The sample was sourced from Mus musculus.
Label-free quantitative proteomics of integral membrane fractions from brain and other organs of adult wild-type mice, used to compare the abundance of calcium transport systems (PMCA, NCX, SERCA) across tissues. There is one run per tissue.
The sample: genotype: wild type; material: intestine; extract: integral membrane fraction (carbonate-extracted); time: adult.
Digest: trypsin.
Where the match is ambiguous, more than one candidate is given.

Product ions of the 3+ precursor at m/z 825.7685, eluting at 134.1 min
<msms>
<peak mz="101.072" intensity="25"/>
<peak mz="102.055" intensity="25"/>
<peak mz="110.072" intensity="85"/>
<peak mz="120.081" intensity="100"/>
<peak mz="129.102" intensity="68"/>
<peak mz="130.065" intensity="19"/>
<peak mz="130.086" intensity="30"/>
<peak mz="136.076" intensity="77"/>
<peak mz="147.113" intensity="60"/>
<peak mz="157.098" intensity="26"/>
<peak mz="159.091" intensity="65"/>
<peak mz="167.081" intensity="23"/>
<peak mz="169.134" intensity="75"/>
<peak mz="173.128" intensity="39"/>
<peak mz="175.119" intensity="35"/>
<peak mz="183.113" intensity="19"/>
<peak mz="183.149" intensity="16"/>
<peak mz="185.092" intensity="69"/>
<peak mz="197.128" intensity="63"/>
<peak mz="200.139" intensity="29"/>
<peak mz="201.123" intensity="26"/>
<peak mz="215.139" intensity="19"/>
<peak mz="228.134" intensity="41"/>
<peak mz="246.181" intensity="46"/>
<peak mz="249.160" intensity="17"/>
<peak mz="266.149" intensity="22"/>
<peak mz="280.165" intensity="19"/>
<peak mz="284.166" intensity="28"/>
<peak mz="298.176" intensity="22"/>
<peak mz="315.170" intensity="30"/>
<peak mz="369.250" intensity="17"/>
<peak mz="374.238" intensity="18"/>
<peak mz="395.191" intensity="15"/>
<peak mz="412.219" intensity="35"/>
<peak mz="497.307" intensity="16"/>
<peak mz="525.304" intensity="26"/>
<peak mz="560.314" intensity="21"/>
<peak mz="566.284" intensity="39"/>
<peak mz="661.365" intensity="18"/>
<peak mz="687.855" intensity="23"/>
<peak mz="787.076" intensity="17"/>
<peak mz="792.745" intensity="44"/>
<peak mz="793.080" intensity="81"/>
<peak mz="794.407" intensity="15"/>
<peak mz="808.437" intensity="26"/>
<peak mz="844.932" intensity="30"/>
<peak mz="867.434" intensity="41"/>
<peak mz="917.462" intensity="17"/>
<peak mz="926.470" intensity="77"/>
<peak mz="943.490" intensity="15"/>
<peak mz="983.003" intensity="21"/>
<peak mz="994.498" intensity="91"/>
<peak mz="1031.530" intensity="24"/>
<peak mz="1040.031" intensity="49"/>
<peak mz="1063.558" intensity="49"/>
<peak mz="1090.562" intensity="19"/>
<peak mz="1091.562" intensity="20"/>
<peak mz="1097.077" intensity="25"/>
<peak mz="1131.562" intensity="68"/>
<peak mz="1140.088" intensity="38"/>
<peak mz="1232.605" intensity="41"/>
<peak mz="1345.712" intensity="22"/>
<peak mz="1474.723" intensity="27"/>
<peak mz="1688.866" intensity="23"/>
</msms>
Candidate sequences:
#1 VPSINLYTIELTHGEFTWQVK [very strong, 99%]
Modifications: none
Molecular formula: C116H175N27O33
Monoisotopic mass: 2474.2846 Da
Cleavages seen: 19 of 20
Species: Mus musculus
Residues the ladder does not order: G14-E15
Peak labels: 147.113 y1; 246.181 y2; 374.238 y3; 560.314 y4; 661.365 y5; 808.437 y6; 994.498 y8; 1131.562 y9; 566.284 y9 2+; 1232.605 y10; 1345.712 y11; 1474.723 y12; 794.407 y13 2+; 1688.866 y14; 844.932 y14 2+; 926.470 y15 2+; 983.003 y16 2+; 1040.031 y17 2+; 1140.088 y19 2+; 792.745 y20 3+; 197.128 b2; 284.166 b3; 129.102 y1-H2O; 130.086 y1-NH3; 917.462 y15-H2O 2+; 1031.530 y17-NH3 2+; 266.149 b3-H2O; 169.134 a2; 157.098 internal PS-CO; 167.081 internal PS-H2O; 173.128 internal SI-CO; 183.113 internal SI-H2O; 185.092 internal PS; 200.139 internal IN-CO; 201.123 internal SI; 215.139 internal TI; 228.134 internal IN; 280.165 internal PSI-H2O; 298.176 internal PSI; 412.219 internal PSIN; 525.304 internal PSINL; 101.072 immonium Q; 102.055 immonium E; 110.072 immonium H; 120.081 immonium F; 136.076 immonium Y; 159.091 immonium W; 793.080 y20 3+ 13C